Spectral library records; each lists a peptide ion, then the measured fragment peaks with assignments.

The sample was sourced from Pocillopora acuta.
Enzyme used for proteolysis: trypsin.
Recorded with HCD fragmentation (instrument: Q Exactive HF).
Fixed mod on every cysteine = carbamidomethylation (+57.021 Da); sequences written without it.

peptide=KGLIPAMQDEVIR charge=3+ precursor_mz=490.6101
102.055 9 immonium E
104.053 68 immonium M
110.072 7
120.081 58
129.102 23
136.076 13
141.102 8 b3-18(2+)
147.113 6
155.118 6
169.097 15 b2-17
175.119 35 y1
183.149 8
219.149 10
255.176 9 b5(2+)
271.177 9 y2-17
288.203 22 y2
299.209 9 b3
371.198 12 y6-18(2+)
384.297 12 a4
387.270 26 y3
412.291 68 b4
428.202 6
467.300 15
472.288 7
498.302 6 y4-18
516.315 42 y4
543.224 6 internal-PAMQD
552.388 19 a6
580.382 100 b6
598.338 10
631.340 87 y5
711.424 26 b7
712.441 9
741.391 12 y6-18
742.374 39 y6-17
748.439 8
759.399 54 y6
855.407 8
890.440 16 y7
961.474 6 y8
Conf.: 99%

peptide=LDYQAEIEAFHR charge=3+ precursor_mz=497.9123
110.071 42 immonium H
120.081 57 immonium F
129.102 57
130.086 24
136.076 100 immonium Y
143.118 9
147.113 28
173.128 12
175.120 27 y1
181.096 12
183.113 18
185.165 12
187.143 9
197.128 8
199.180 15
201.091 8
201.123 66 a2
215.139 8
219.148 9
229.118 21 b2
244.167 14
251.104 22
260.197 8
292.129 16 internal-YQ
304.114 9
312.179 10 y2
381.220 8
459.246 16 y3
466.744 11
530.282 26 y4
541.771 10 y9-18(2+)
542.266 11 y9-17(2+)
632.865 11
659.325 34 y5
660.316 10
682.336 9
760.855 13
772.411 25 y6
901.451 17 y7
972.486 32 y8
Conf.: 99%

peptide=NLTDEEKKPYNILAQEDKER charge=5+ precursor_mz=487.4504
175.119 25 y1
183.113 13
187.144 21
189.087 13 internal-TD-28
200.139 57 a2
217.082 27 internal-TD
226.118 12
228.133 12 b2
235.144 18
274.145 18 y4(2+)
304.157 11 y2
393.689 15 y6-18(2+)
394.183 30 y6-17(2+)
402.695 11 y6(2+)
432.257 25 y3
438.214 100 y7(2+)
481.272 13
493.758 12
494.756 72 y8(2+)
520.267 17
527.019 21
527.268 24
547.283 27 y4
548.027 13
548.280 17
551.297 15 y9(2+)
552.281 56
552.530 48
562.316 12
608.345 17
615.322 12
648.320 12
658.338 25
664.343 12
676.325 50 y5
702.355 14 y17(3+)
738.377 24 y12(2+)
804.386 32 y6
875.421 45 y7
988.508 19 y8
Conf.: 99%